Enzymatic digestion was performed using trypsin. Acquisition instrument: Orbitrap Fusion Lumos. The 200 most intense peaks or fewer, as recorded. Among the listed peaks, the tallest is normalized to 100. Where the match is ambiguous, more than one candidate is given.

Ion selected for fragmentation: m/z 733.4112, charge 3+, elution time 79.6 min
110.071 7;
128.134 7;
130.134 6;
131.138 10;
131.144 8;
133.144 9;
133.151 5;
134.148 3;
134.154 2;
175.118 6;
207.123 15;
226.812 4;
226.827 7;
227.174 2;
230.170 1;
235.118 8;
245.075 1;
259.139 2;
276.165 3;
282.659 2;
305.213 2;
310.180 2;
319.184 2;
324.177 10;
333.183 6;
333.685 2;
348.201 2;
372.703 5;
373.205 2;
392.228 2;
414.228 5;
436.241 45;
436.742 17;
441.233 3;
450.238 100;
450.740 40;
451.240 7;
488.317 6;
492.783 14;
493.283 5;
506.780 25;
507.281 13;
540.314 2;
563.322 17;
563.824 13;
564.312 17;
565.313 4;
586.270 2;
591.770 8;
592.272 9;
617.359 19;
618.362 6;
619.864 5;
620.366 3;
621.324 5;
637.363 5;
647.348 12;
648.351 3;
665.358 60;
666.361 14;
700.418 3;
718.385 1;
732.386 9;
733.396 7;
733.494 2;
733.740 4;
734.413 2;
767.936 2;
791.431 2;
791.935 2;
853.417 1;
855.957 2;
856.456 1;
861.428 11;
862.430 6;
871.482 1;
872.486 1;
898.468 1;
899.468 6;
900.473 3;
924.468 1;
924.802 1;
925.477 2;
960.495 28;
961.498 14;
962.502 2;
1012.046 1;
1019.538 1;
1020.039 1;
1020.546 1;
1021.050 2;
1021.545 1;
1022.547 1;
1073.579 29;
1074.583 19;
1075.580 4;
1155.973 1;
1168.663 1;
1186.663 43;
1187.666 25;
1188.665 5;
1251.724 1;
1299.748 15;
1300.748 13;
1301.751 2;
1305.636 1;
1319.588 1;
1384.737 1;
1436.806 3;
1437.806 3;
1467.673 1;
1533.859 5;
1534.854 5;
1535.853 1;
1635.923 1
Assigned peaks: 110.071: H immonium; 128.134: tag reporter; 130.134: tag reporter; 131.138: tag reporter; 131.144: tag reporter; 133.144: tag reporter; 133.151: tag reporter; 134.148: tag reporter; 134.154: tag reporter; 175.118: y1; 207.123: PH-28 internal; 227.174: IL internal; 235.118: PH internal; 245.075: ED internal; 259.139: y2-17; 276.165: y2; 305.213: whole tag; 348.201: PHI internal; 441.233: b5-18(2+); 450.238: b5(2+); 450.740: b5(2+) isotope; 451.240: b5(2+) 2nd isotope; 488.317: y4; 506.780: b6(2+); 507.281: b6(2+) isotope; 563.322: b7(2+); 563.824: b7(2+) isotope; 564.312: b2; 565.313: b2 isotope; 617.359: y5; 618.362: y5 isotope; 619.864: b8(2+); 620.366: b8(2+) isotope; 637.363: a3; 647.348: b3-18; 648.351: b3-18 isotope; 665.358: b3; 666.361: b3 isotope; 791.431: b11(2+); 791.935: b11(2+) isotope; 855.957: b12(2+); 856.456: b12(2+) isotope; 861.428: y7; 862.430: y7 isotope; 899.468: b5; 900.473: b5 isotope; 960.495: y8; 961.498: y8 isotope; 962.502: y8 2nd isotope; 1073.579: y9; 1074.583: y9 isotope; 1075.580: y9 2nd isotope; 1168.663: y10-18; 1186.663: y10; 1187.666: y10 isotope; 1188.665: y10 2nd isotope; 1299.748: y11; 1300.748: y11 isotope; 1301.751: y11 2nd isotope; 1436.806: y12; 1437.806: y12 isotope; 1533.859: y13; 1534.854: y13 isotope; 1535.853: y13 2nd isotope
Interpretation: (+304.21)-MQTPHILIVEDELVTR
How sure: 0.99
Modifications: a TMTpro tag on the N-terminus
Formula: C91[13C]7H165N23[15N]2O29S
Intensity explained: 77%
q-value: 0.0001
Residues whose order the peaks leave open: M1-Q2, E10-D11, L13-V14